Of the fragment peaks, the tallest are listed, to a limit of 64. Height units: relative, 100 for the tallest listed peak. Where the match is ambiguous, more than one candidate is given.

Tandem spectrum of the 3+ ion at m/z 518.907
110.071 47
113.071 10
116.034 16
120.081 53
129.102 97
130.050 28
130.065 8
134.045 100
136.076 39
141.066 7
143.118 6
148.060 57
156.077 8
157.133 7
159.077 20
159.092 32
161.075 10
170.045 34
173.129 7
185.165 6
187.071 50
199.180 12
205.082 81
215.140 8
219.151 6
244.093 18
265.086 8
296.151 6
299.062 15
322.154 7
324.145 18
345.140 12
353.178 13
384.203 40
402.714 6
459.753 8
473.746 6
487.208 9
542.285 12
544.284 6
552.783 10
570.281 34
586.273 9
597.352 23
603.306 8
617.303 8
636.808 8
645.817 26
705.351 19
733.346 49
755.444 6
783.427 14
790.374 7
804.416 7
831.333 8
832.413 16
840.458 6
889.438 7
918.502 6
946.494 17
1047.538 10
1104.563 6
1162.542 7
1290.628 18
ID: KAFLHWYTGEGMD
Conf.: 99%
Also possible: -
Formula: C72H99N17O20S
Backbone bonds with an ion: 8 of 12
Identified fragments:
110.071 47 immonium H
113.071 10 ?
116.034 16 y1-18
120.081 53 immonium F
129.102 97 ?
130.050 28 ?
130.065 8 ?
134.045 100 y1
136.076 39 immonium Y
141.066 7 ?
143.118 6 ?
148.060 57 ?
156.077 8 ?
157.133 7 ?
159.077 20 ?
159.092 32 immonium W
161.075 10 ?
170.045 34 ?
173.129 7 ?
185.165 6 ?
187.071 50 ?
199.180 12 ?
205.082 81 ?
215.140 8 ?
219.151 6 ?
244.093 18 int(GEG)
265.086 8 y2
296.151 6 ?
299.062 15 ?
322.154 7 ?
324.145 18 ?
345.140 12 int(TGEG)
353.178 13 ?
384.203 40 ?
402.714 6 ?
459.753 8 ?
473.746 6 b7(2+)
487.208 9 int(HWY)
542.285 12 ?
544.284 6 ?
552.783 10 b9(2+)
570.281 34 ?
586.273 9 ?
597.352 23 b5
603.306 8 ?
617.303 8 b10(2+)
636.808 8 b11-18(2+)
645.817 26 b11(2+)
705.351 19 ?
733.346 49 ?
755.444 6 ?
783.427 14 b6
790.374 7 ?
804.416 7 ?
831.333 8 ?
832.413 16 ?
840.458 6 ?
889.438 7 ?
918.502 6 a7
946.494 17 b7
1047.538 10 b8
1104.563 6 b9
1162.542 7 ?
1290.628 18 b11
Looks chimeric with: FVHWYVGE (2+), giving y1 148.060, y2 205.082, b3 384.203, b4 570.281, b5 733.346, b6 832.413, b7 889.438

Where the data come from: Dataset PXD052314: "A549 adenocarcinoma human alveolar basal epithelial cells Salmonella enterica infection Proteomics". The study's record names Escherichia coli and Homo sapiens. Conditions of this sample: strain: A549; material: cells. Prep note: protease digestion skipped. MS/MS on Orbitrap Exploris 480, fragmentation by HCD.